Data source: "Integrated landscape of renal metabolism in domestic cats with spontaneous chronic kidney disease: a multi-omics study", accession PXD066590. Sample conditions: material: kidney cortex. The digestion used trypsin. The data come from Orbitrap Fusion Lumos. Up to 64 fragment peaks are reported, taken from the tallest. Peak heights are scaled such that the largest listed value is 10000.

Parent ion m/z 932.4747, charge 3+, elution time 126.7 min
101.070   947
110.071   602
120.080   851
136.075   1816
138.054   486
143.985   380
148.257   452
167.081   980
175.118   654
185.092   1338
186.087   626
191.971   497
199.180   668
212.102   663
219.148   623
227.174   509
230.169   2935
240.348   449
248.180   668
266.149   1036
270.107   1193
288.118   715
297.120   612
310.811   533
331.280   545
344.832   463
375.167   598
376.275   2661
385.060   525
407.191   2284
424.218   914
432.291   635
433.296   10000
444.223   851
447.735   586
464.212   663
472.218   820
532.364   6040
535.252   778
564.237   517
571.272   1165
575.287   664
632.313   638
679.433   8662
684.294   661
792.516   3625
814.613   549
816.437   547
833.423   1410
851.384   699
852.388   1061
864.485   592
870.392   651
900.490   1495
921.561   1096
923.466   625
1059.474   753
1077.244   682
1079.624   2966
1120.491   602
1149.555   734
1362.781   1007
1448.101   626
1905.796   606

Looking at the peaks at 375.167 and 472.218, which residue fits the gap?
Gap of 97.051 observed, consistent with residue mass 97.053 for proline (P).

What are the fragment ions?
376.275: y1 +K(tmt); 433.296: y2 +G; 532.364: y3 +V; 679.433: y4 +F; 792.516: y5 +I; 921.561: y6 +E; 1079.624: y8 +GT; 1362.781: y11 +PSV; 375.167: b4; 472.218: b5 +P; 684.294: b7 +PD; 870.392: b9 +SV; 1120.491: b11 +YS; 852.388: b9-H2O; 444.223: a5; 167.081: internal PS-H2O; 185.092: internal PS; 186.087: internal GQ; 212.102: internal GGP; 270.107: internal GTE-H2O; 288.118: internal GTE; 407.191: internal PPPD; 571.272: internal PSVGTE; 101.070: immonium Q; 120.080: immonium F; 136.075: immonium Y; 230.169: intact tag

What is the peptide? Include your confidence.
YGGPPPDSVYSGQQPSVGTEIFVGK(tmt) (secure, 99%)

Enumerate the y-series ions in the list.
y1, y2, y3, y4, y5, y6, y8 and y11.

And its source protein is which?
Synaptotagmin binding cytoplasmic RNA interacting protein (SYNCRIP, A0ABI7Y5X3), residues 156 to 180.

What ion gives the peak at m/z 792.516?
The peak at m/z 792.516 is the ion y5, which here means the last 5 residues (IFVGK), charge 1+.

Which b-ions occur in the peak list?
b4, b5, b7, b9 and b11.